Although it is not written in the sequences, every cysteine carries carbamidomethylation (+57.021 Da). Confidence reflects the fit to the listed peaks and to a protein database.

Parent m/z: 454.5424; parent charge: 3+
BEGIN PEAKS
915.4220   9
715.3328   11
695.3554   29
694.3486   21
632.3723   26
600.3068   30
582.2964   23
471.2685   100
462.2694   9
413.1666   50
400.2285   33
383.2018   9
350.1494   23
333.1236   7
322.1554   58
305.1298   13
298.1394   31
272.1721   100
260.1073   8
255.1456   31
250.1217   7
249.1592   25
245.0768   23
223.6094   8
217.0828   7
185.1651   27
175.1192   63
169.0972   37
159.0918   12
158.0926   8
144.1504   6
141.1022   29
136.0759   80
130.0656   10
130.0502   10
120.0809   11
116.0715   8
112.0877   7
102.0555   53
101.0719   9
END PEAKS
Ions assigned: 175.1192 is y1, 272.1721 is y2, 400.2285 is y3, 471.2685 is y4, 600.3068 is y5, 715.3328 is y6, 915.4220 is y8, 350.1494 is b2, 158.0926 is y1-NH3, 255.1456 is y2-NH3, 383.2018 is y3-NH3, 582.2964 is y5-H2O, 322.1554 is a2, 141.1022 is int PA-CO, 169.0972 is int PA, 217.0828 is int ED-CO, 245.0768 is int ED, 298.1394 is int PAE, 413.1666 is int PAED, 101.0719 is Q immonium, 102.0555 is E immonium, 112.0877 is R-NH3 immonium, 136.0759 is Y immonium, 159.0918 is W immonium
Plausible peptides:
  WYPAEDEAQPR (very strong, 99%)
Molecular formula: C61H84N16O20
Calculated mass: 1360.6048 Da
Error: +0.4 ppm
Intensity explained: 79%
Bonds covered: 8 of 10
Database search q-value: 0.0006
From protein: 60S ribosomal protein L6 (SMACR_04364, A0A8S9A6G8)
Organism: Sordaria macrospora
Measured neutral mass: 1360.605 Da
Order not fixed by the main ion series: W1-Y2, A4-E5

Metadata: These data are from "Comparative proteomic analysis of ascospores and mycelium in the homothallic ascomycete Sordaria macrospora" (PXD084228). The sample material stems from Sordaria macrospora. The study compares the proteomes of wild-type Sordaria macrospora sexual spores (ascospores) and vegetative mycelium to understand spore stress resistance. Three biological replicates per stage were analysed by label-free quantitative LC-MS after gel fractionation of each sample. The peptides come from proteins digested with trypsin. Instrument: Q Exactive HF; fragmentation: HCD.